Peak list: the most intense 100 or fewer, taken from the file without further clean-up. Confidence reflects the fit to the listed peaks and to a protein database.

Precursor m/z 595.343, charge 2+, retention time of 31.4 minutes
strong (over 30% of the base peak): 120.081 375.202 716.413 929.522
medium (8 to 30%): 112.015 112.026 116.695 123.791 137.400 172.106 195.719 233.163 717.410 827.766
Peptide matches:
* FLNVPMTVIR (prob. 0.90)
Mods: none | Calculated monoisotopic mass: 1188.6689 Da | Bond coverage: 3 of 9 | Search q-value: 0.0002 | Source protein: Pur operon repressor (CPZ25_009245, A0A4P9C9L8) | Location: 149-158 | Species: Eubacterium maltosivorans | Neutral mass: 1188.671 Da | Order not fixed by the main ion series: F1-L2, P5-R10
Explained peaks: 716.413 y6, 929.522 y8, 375.202 b3, 233.163 a2, 120.081 immonium F, 717.410 y6 13C

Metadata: The material is from Eubacterium maltosivorans. The sample: material: cells; medium: basal medium with 2.5 g/L peptone and 2.5 g/L yeast extract; time: late exponential phase. The proteins were cleaved with trypsin. MS2 spectra: HCD, acquired on Orbitrap Exploris 480.